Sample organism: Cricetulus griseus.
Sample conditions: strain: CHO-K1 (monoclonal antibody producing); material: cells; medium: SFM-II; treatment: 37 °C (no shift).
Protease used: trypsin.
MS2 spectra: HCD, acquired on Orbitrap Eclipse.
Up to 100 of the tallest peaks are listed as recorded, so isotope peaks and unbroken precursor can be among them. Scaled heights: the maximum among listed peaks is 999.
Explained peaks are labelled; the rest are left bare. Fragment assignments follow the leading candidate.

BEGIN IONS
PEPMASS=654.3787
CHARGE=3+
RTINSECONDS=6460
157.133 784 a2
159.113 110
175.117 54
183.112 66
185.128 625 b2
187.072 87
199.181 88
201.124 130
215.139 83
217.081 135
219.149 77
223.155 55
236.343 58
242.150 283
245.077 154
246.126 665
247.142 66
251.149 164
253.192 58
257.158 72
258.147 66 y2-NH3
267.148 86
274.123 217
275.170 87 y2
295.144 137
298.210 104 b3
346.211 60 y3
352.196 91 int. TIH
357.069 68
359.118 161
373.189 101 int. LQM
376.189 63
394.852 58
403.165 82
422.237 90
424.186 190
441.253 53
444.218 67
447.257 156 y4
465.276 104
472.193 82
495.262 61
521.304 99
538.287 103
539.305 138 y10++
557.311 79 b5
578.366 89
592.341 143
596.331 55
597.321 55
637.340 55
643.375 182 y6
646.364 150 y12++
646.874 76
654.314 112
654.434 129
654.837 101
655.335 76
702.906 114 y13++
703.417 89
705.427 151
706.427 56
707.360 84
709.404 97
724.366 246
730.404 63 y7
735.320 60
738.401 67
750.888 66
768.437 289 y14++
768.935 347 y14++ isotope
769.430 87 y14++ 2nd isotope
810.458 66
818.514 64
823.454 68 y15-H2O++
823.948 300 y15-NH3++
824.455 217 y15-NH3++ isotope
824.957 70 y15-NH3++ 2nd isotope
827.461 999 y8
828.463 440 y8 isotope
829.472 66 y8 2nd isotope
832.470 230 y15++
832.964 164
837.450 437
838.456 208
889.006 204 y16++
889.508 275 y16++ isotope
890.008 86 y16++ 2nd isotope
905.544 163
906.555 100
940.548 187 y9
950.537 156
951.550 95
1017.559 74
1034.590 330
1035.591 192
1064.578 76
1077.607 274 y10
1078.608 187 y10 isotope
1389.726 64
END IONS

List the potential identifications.
ALLQMITIHLPSPVTAQK, 99%

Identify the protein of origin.
Elongation factor 2 (EEF2, P09445), residues 349 to 366; the same sequence is also encoded elsewhere (other genes: 3).